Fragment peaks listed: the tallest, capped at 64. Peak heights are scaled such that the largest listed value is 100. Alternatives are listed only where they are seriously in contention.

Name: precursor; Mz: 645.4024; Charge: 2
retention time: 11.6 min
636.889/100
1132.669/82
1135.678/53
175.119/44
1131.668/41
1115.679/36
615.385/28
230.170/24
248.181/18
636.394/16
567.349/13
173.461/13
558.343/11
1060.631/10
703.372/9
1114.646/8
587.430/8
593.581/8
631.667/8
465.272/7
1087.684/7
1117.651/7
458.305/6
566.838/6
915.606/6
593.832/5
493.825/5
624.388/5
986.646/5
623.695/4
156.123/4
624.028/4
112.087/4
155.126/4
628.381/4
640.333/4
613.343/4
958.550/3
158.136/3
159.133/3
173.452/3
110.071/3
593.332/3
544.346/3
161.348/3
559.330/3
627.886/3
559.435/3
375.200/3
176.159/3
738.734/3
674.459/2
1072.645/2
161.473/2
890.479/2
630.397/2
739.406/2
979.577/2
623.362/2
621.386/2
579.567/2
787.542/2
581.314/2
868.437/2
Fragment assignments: 112.087 -> immonium R-NH3 | 175.119 -> y1 | 230.170 -> cleaved tag | 375.200 -> y3 | 458.305 -> b4^2 | 493.825 -> b5^2 | 558.343 -> b6^2 | 559.435 -> a1 | 587.430 -> b1 | 636.394 -> precursor-H2O^2 | 636.889 -> precursor-NH3^2 | 674.459 -> b2 | 703.372 -> y6 | 787.542 -> b3 | 915.606 -> b4 | 986.646 -> b5 | 1087.684 -> a6 | 1115.679 -> b6
Peptide matches:
#1 (tmt)-K(tmt)SLQAER: 98%
PTMs: a TMT 6/10/11-plex tag on the N-terminus and a TMT 6/10/11-plex tag on K1
Formula: C50[13C]8H102N14[15N]2O16
Theoretical neutral mass: 1288.7869 Da
Precursor error: +2.6 ppm
Matched intensity: 42%
Cleavages seen: 6 of 6
Neutral mass: 1288.790 Da
Order not fixed by the main ion series: none

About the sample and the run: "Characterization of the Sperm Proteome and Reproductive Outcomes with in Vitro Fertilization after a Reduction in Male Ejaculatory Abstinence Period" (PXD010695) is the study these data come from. Species: Homo sapiens. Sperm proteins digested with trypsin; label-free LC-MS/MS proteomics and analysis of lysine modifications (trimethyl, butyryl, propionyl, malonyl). Sample conditions: material: sperm from semen; clinical group: normal. The peptides come from proteins digested with trypsin. The mass spectrometer used was Orbitrap Fusion, with HCD as the fragmentation method.